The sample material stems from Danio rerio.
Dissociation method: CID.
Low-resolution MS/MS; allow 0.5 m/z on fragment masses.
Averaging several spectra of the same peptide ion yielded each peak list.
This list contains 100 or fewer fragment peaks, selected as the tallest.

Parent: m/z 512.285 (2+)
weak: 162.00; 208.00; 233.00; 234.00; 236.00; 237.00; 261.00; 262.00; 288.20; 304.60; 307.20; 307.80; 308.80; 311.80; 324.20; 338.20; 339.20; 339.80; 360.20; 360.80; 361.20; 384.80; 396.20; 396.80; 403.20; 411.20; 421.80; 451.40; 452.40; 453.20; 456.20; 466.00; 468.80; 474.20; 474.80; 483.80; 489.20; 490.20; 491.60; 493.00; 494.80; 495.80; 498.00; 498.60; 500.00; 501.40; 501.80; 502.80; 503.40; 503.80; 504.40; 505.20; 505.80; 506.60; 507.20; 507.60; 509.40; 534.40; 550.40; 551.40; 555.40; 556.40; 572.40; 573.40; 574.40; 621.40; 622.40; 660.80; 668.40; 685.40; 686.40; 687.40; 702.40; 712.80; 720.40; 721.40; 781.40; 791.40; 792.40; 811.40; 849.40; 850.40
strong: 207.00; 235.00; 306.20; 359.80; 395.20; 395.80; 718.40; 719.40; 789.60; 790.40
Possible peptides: {"SFAPAVLYR": 0.99}
Calculated mass: 1022.5549 Da; Share of listed intensity explained: 61%; Backbone bonds with an ion: 6 of 8; Residues the ladder does not order: S1-F2, Y8-R9
Matched peaks: 718.40 is y6+, 789.60 is y7+, 719.40 is y6+ M+1, 235.00 is b2+, 306.20 is b3+, 395.20 is y7++, 359.80 is y6++, 790.40 is y7+ M+1, 451.40 is y3+, 338.20 is y2+, 686.40 is b7+, 573.40 is b6+, 503.40 is p-H2O++, 550.40 is y4+, 621.40 is y5+, 452.40 is y3+ M+1, 687.40 is b7+ M+1, 474.20 is b5+, 668.40 is b7-H2O+, 574.40 is b6+ M+1, 555.40 is b6-H2O+, 551.40 is y4+ M+1, 622.40 is y5+ M+1, 403.20 is b4+, 288.20 is b3-H2O+